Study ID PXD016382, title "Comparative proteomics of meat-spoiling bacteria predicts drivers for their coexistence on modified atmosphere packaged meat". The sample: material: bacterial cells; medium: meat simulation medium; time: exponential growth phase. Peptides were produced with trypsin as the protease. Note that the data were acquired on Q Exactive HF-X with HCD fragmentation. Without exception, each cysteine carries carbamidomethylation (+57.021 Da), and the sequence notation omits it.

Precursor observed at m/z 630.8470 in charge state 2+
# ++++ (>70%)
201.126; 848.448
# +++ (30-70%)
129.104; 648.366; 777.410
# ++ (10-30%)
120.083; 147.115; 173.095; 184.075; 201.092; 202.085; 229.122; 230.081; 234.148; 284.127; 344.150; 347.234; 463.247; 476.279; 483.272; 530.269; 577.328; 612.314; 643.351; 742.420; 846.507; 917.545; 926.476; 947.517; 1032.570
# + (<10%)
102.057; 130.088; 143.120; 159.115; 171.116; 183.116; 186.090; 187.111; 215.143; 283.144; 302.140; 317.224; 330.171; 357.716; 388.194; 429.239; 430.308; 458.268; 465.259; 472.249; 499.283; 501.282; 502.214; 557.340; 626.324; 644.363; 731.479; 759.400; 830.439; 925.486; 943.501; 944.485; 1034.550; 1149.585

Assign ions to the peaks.
y1 at 147.12, y3 at 317.22, y4 at 430.31, y7 at 731.48, y8 at 846.51, y9 at 917.55, y10 at 1032.57, b2 at 229.12, b3 at 344.15, y1-H2O at 129.10, y1-NH3 at 130.09, a2 at 201.13

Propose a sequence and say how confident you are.
DLDADTTVLAVK (near certain)
Another precursor seems to contribute: ANKTDLVNSVAEATELSK (3+), giving b2 at 186.09, y2 at 234.15, y3 at 347.23, y4 at 476.28, b5 at 530.27, y5 at 577.33, b6 at 643.35, y6 at 648.37, b7 at 742.42, y7 at 777.41, y8 at 848.45, b9 at 943.50, y9 at 947.52, y10 at 1034.55